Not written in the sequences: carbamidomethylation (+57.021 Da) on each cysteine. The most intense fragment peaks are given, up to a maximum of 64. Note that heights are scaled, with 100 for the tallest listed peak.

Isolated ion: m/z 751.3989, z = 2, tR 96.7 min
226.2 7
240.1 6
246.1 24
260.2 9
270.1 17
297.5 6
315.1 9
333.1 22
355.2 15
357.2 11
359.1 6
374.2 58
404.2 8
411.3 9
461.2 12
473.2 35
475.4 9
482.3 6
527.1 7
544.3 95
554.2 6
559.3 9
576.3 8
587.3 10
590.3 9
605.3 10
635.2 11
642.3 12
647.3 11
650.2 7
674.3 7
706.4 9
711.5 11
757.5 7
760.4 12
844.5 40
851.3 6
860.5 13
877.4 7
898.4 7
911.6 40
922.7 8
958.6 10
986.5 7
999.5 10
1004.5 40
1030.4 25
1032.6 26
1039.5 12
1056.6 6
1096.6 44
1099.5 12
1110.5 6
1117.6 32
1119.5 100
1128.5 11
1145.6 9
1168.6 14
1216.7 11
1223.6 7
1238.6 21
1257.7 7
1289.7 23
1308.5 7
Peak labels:
246.1,y2
270.1,b3
355.2,a4
357.2,y3-NH3
374.2,y3
473.2,y4
544.3,y5
757.5,y7
844.5,y8
958.6,b9
986.5,y9-H2O
1004.5,y9
1110.5,b11-H2O
1119.5,y10
1128.5,b11
1238.6,b12-H2O
1289.7,y12
Hits:
- VIGIDCSNVAVQAR - firm, 99%
Chemical formula: C62H108N20O21S | Theoretical neutral mass: 1500.7719 Da | Error: +7.6 ppm | Share of listed intensity explained: 49% | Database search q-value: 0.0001 | Neutral mass: 1500.783 Da

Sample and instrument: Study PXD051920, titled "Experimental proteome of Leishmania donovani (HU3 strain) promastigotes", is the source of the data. Material from Leishmania donovani was analysed. Deep proteome profiling of Leishmania donovani HU3 promastigotes used for proteogenomic re-annotation of the genome, including new protein-coding genes, N-terminal extensions and post-translational modifications. A single cultured sample was digested by different procedures (S-Trap or in-gel, trypsin or chymotrypsin) and analysed by LC-MS/MS; there are no experimental groups. Conditions of this sample: strain: HU3; material: promastigote cells; time: mid-logarithmic growth phase; medium: RPMI with 10% fetal bovine serum and hemin. Peptides were produced with trypsin as the protease. Mass spectrometer used: LTQ Orbitrap Velos. The fragment scans are low resolution (about ±0.5 m/z).